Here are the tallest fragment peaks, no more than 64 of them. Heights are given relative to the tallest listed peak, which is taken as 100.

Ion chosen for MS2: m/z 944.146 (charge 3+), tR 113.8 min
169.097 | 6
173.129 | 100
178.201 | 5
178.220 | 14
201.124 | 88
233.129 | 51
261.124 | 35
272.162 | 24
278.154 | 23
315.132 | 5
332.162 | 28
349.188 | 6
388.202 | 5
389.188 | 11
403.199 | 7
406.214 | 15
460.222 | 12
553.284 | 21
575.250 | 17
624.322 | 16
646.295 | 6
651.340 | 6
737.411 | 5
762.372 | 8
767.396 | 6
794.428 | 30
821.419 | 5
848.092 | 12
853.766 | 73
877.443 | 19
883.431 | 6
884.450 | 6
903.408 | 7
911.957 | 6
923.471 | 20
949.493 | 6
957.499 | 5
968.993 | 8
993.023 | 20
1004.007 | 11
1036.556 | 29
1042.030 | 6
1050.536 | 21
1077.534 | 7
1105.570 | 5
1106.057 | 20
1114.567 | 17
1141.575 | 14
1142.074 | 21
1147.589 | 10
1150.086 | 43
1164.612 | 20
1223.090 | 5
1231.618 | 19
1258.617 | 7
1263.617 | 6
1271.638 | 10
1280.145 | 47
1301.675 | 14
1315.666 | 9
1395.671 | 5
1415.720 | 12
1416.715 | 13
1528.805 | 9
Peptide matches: {"SLAPYAQDAQEKLNHQLEGLAFQMK": "confident"}
PTMs: none | Molecular formula: C125H196N34O39S | Calculated mass: 2829.4120 Da | Bond coverage: 20 of 24 | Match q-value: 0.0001 | Observed mass: 2829.416 Da | Residues whose order the peaks leave open: S1-L2, Q10-K12, M24-K25
Peak labels: 169.097 int. AP | 173.129 a2 | 201.124 b2 | 233.129 int. PY-CO | 261.124 int. PY | 272.162 b3 | 278.154 y2 | 315.132 int. AQD | 332.162 int. APY | 388.202 y3-H2O | 389.188 y3-NH3 | 403.199 int. APYA | 406.214 y3 | 460.222 int. PYAQ | 553.284 y4 | 575.250 int. PYAQD | 624.322 y5 | 651.340 y11++ | 737.411 y6 | 794.428 y7 | 853.766 y22+++ | 877.443 y23+++ | 923.471 y8 | 957.499 y16++ | 993.023 y17++ | 1036.556 y9 | 1042.030 y18-NH3++ | 1050.536 y18++ | 1105.570 y19-H2O++ | 1106.057 y19-NH3++ | 1114.567 y19++ | 1141.575 y20-NH3++ | 1142.074 y20-NH3++ 13C | 1147.589 y10-NH3 | 1150.086 y20++ | 1164.612 y10 | 1231.618 y21++ | 1271.638 y22-NH3++ | 1280.145 y22++ | 1301.675 y11 | 1315.666 y23++ | 1415.720 b13 | 1416.715 b13 13C | 1528.805 y13

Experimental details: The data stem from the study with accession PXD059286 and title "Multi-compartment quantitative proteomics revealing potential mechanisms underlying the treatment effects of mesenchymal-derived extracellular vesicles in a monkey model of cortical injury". Sample source (organism): Macaca mulatta. The sample: material: depleted plasma; health: cortical injury of primary motor cortex; time: 14 days after injury (before second infusion). The digest was prepared with trypsin. Spectra were recorded on Orbitrap Fusion Lumos using HCD fragmentation.